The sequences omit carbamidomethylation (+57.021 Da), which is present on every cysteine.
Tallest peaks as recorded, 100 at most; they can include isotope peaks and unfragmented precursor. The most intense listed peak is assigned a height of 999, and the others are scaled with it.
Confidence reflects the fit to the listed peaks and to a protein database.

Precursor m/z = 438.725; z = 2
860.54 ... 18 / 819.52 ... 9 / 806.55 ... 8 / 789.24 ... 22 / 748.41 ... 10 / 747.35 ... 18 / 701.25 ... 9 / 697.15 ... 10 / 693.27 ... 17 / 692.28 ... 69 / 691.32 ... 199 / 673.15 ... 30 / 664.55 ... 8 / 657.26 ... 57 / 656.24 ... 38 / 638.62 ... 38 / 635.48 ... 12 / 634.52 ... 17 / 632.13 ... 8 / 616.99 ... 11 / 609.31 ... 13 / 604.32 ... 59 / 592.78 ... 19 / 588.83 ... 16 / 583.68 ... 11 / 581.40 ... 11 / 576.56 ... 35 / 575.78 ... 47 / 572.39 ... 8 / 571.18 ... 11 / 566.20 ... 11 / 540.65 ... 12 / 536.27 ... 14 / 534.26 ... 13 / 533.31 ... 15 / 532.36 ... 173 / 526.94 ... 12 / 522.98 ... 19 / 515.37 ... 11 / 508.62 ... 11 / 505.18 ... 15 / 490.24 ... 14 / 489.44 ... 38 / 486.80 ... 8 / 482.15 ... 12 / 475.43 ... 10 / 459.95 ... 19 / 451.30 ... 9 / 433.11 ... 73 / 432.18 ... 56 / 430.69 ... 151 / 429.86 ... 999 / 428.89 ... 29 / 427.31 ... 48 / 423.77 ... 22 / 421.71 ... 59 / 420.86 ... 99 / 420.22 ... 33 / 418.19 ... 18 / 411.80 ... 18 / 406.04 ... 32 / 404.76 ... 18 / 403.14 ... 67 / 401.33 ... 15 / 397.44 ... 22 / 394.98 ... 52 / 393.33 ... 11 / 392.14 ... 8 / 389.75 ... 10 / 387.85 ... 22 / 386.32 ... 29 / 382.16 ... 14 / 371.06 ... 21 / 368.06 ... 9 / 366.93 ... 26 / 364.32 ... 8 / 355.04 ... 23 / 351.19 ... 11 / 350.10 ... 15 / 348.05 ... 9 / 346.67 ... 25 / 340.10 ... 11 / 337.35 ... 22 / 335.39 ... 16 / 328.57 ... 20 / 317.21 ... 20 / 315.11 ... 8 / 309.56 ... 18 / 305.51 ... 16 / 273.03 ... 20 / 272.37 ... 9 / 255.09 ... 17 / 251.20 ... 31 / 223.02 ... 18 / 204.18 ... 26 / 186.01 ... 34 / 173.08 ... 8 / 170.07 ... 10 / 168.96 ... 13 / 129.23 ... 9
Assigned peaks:
  204.18 y2
  317.21 y3
  604.32 y6
  691.32 y7
  403.14 y8²⁺
  186.01 b2
  273.03 b3
  371.06 b4-NH3
  656.24 b7-NH3
  429.86 parent-H2O²⁺
  692.28 y7 M+1
First choice: ANSDATLGK (prob. 99%)
Chemical formula: C35H61N11O15
Monoisotopic mass: 875.4349 Da
Cleavages seen: 5 of 8
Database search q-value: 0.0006
Source protein: Fructose-bisphosphate aldolase (KP509_13G046200, A0A8T2TD91)
Protein positions: 327-335
Protein's organism: Ceratopteris richardii
Observed mass: 875.435 Da
Stretches of unproven order: D4-T6, G8-K9

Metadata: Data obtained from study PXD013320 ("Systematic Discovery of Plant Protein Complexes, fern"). Origin (species): Ceratopteris richardii. Sample conditions: run type: fraction series; material: frond extract; extract: native extract, size exclusion chromatography. Proteolytic enzyme: trypsin. Recorded on Orbitrap Fusion. Fragment tolerance: 0.5 m/z.